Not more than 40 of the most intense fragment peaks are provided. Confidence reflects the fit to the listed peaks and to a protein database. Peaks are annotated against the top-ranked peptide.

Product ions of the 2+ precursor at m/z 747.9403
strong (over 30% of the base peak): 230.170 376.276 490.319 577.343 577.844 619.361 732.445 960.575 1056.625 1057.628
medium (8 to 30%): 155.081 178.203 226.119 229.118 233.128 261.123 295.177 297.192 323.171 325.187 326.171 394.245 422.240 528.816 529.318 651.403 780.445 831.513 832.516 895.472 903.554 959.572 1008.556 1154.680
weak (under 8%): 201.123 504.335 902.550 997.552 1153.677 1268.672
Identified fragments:
376.28  y1 +K[TMT6plex]
490.32  y2 +N
619.36  y3 +E
732.45  y4 +L
831.51  y5 +V
902.55  y6 +A
959.57  y7 +G
1056.63  y8 +P
528.82  y8^2
1153.68  y9 +P
577.34  y9^2
229.12  b2 +ID
201.12  a2
226.12  int PGA
323.17  int PPGA
325.19  int PGAV
326.17  int DIP
422.24  int PPGAV
230.17  whole tag
Candidate: IDIPPGAVLENK[TMT6plex] (99%)
Mods: a TMT 6/10/11-plex tag on K12
Formula: C65[13C]4H116N15[15N]O20
Calculated mass: 1493.8656 Da
Backbone bonds with an ion: 10 of 11
Protein: UTP--glucose-1-phosphate uridylyltransferase (Ugp2, Q91ZJ5)
Protein positions: 486-497
Protein's organism: Mus musculus
Measured neutral mass: 1493.866 Da

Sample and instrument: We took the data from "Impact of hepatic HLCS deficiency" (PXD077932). Taxon: Mus musculus. Proteins were cut into peptides with trypsin. The peptide ions were fragmented by HCD; the mass spectrometer was Orbitrap Fusion Lumos.